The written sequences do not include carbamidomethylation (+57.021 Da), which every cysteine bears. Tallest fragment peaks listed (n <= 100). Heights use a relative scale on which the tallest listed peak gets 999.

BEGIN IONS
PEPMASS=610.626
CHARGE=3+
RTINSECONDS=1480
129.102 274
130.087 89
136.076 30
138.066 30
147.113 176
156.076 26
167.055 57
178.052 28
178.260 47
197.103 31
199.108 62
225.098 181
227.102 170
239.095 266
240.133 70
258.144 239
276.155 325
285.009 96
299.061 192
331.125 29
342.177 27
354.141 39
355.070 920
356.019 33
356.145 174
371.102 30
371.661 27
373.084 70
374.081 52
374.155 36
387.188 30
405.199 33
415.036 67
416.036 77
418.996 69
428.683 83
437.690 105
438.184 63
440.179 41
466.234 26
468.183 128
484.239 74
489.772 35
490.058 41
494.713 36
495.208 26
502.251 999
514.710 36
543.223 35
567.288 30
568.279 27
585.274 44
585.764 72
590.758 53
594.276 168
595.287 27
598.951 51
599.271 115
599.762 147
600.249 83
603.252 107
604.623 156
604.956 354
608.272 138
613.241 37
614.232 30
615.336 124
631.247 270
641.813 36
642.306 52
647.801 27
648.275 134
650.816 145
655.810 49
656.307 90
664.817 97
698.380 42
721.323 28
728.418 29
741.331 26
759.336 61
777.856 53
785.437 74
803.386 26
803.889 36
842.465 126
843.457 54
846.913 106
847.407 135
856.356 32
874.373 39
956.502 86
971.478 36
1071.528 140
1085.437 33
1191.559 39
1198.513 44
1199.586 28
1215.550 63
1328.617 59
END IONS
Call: HSENYKDNGGLIPEEK
Match confidence: confident
Competing matches: nothing close
Modified residues: none; Formula: C78H120N22O29; Monoisotopic mass: 1828.8592 Da; Share of listed intensity explained: 62%; Stretches of unproven order: none
What each peak is:
| m/z | ion |
|---|---|
| 129.102 | y1-H2O |
| 130.087 | y1-NH3 |
| 136.076 | Imm-Y |
| 147.113 | y1 |
| 197.103 | a2 |
| 199.108 | int(PE-CO) |
| 225.098 | b2 |
| 227.102 | int(PE) |
| 258.144 | y2-H2O |
| 276.155 | y2 |
| 331.125 | int(SEN) |
| 342.177 | int(NGGL) |
| 354.141 | b3 |
| 356.145 | int(PEE) |
| 371.661 | b6-NH3²⁺ |
| 387.188 | y3-H2O |
| 405.199 | y3 |
| 428.683 | b7-H2O²⁺ |
| 437.690 | b7²⁺ |
| 468.183 | b4 |
| 484.239 | y4-H2O |
| 494.713 | b8²⁺ |
| 502.251 | y4 |
| 514.710 | b9-NH3²⁺ |
| 543.223 | b10-NH3²⁺ |
| 599.271 | b11-H2O²⁺ |
| 599.762 | b11-NH3²⁺ |
| 603.252 | a5 |
| 604.623 | precursor-H2O³⁺ |
| 604.956 | precursor-NH3³⁺ |
| 608.272 | b11²⁺ |
| 613.241 | b5-H2O |
| 614.232 | b5-NH3 |
| 615.336 | y5 |
| 631.247 | b5 |
| 655.810 | b12-H2O²⁺ |
| 656.307 | b12-NH3²⁺ |
| 664.817 | b12²⁺ |
| 728.418 | y6 |
| 741.331 | b6-H2O |
| 759.336 | b6 |
| 777.856 | b14²⁺ |
| 785.437 | y7 |
| 803.386 | y14²⁺ |
| 803.889 | y14²⁺ M+1 |
| 842.465 | y8 |
| 846.913 | y15²⁺ |
| 856.356 | b7-H2O |
| 874.373 | b7 |
| 956.502 | y9 |
| 1071.528 | y10 |
| 1085.437 | b10-NH3 |
| 1198.513 | b11-NH3 |
| 1215.550 | b11 |
| 1328.617 | b12 |

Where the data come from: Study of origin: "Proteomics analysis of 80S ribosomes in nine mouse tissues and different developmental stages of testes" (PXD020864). Origin (species): Mus musculus. Conditions of this sample: material: liver; time: adult; extract: 80S ribosome (monosome) proteins. Proteins were cut into peptides with trypsin. Recorded with HCD fragmentation (instrument: Orbitrap Fusion Lumos).